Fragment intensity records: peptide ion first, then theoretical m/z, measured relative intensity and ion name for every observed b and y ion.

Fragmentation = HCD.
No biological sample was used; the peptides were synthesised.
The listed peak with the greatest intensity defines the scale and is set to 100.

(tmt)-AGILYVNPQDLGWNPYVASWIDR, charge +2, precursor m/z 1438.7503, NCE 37
175.119 (int. 35.0) y1+
290.146 (int. 2.0) y2+
301.207 (int. 25.0) b1+
358.229 (int. 49.0) b2+
403.230 (int. 3.0) y3+
471.313 (int. 85.0) b3+
584.397 (int. 100.0) b4+
589.309 (int. 7.0) y4+
676.341 (int. 10.0) y5+
747.460 (int. 75.0) b5+
846.529 (int. 34.0) b6+
960.572 (int. 39.0) b7+
1009.510 (int. 2.0) y8+
1106.563 (int. 19.0) y9+
1185.683 (int. 2.0) b9+
1203.598 (int. 2.0) y20++
1220.606 (int. 7.0) y10+
1300.710 (int. 6.0) b10+
1463.707 (int. 6.0) y12+
1576.791 (int. 8.0) y13+
1916.929 (int. 3.0) y16+

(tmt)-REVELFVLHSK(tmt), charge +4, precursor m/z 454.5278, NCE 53
193.639 (int. 7.0) b1++
258.161 (int. 20.0) b2++
300.687 (int. 2.0) y3++
307.695 (int. 9.0) b3++
372.216 (int. 100.0) b4++
376.276 (int. 20.0) y1+
386.271 (int. 7.0) b1+
428.758 (int. 16.0) b5++
463.308 (int. 39.0) y2+
502.292 (int. 5.0) b6++
515.314 (int. 4.0) b2+
600.367 (int. 3.0) y3+
614.382 (int. 4.0) b3+
743.425 (int. 26.0) b4+
856.509 (int. 8.0) b5+
1003.577 (int. 3.0) b6+

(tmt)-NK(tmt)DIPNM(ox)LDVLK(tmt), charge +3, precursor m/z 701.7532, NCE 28
344.213 (int. 2.0) b1+
351.239 (int. 2.0) b2++
376.276 (int. 21.0) y1+
408.753 (int. 100.0) b3++
465.295 (int. 54.0) b4++
489.360 (int. 23.0) y2+
513.821 (int. 6.0) b5++
570.843 (int. 16.0) b6++
587.839 (int. 23.0) y8++
588.428 (int. 18.0) y3+
644.360 (int. 20.0) b7++
700.902 (int. 13.0) b8++
703.455 (int. 17.0) y4+
758.416 (int. 16.0) b9++
807.950 (int. 6.0) b10++
816.539 (int. 11.0) y5+
864.492 (int. 2.0) b11++
929.582 (int. 9.0) b4+
963.575 (int. 1.0) y6+
1174.670 (int. 4.0) y8+
1287.754 (int. 2.0) y9+

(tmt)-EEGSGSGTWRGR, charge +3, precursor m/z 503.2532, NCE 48
175.119 (int. 100.0) y1+
232.140 (int. 31.0) y2+
359.213 (int. 41.0) b1+
388.242 (int. 3.0) y3+
410.215 (int. 2.0) y7++
438.725 (int. 3.0) y8++
482.241 (int. 3.0) y9++
488.255 (int. 38.0) b2+
510.752 (int. 4.0) y10++
545.277 (int. 38.0) b3+
574.321 (int. 3.0) y4+
575.273 (int. 2.0) y11++
632.309 (int. 19.0) b4+
689.330 (int. 15.0) b5+
776.362 (int. 4.0) b6+
833.384 (int. 4.0) b7+